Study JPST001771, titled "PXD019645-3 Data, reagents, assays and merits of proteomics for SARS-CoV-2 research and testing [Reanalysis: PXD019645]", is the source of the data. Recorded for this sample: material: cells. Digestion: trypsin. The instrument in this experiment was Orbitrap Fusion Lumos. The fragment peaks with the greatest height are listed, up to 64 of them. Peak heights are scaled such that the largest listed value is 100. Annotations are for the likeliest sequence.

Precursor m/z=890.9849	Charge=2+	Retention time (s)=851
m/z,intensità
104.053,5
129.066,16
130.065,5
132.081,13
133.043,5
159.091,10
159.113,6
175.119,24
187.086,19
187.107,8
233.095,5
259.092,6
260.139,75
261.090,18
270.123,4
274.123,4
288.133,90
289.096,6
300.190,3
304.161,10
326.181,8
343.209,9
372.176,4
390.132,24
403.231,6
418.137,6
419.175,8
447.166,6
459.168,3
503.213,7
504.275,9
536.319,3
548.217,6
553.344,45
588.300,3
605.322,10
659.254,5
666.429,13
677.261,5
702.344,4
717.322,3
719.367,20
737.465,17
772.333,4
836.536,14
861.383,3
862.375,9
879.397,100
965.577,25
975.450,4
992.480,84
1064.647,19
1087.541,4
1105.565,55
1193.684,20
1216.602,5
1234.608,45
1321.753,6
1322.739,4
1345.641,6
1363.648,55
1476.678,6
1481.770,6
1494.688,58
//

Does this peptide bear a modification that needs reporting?
Yep: carbamidomethylation on C4.

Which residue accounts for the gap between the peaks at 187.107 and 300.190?
That is a gap of 113.083, so it matches leucine or isoleucine (L/I) (residue mass 113.084).

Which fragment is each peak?
175.119: y1+ +R, 343.209: y3+ +PA, 553.344: y5+ +PL, 666.429: y6+ +I, 737.465: y7+ +A, 836.536: y8+ +V, 965.577: y9+ +E, 1064.647: y10+ +V, 1193.684: y11+ +E, 1321.753: y12+ +Q, 1481.770: y13+ +C(cam), 187.107: b2+ +SV, 300.190: b3+ +L, 717.322: b6+ +C(cam)QE, 326.181: y3-NH3+, 536.319: y5-NH3+, 159.113: a2+, 418.137: int(C(cam)QE), 133.043: immonium C(cam)

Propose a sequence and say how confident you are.
SVLC(cam)QEVEVAIPLPAR (high)

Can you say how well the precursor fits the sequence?
The calculated m/z comes out at 890.9849, for an error of 0.0 ppm.

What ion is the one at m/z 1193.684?
The ion y11+ accounts for m/z 1193.684: the last 11 residues (EVEVAIPLPAR), charge 1+.

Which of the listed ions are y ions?
y1, y3, y5, y6, y7, y8, y9, y10, y11, y12 and y13.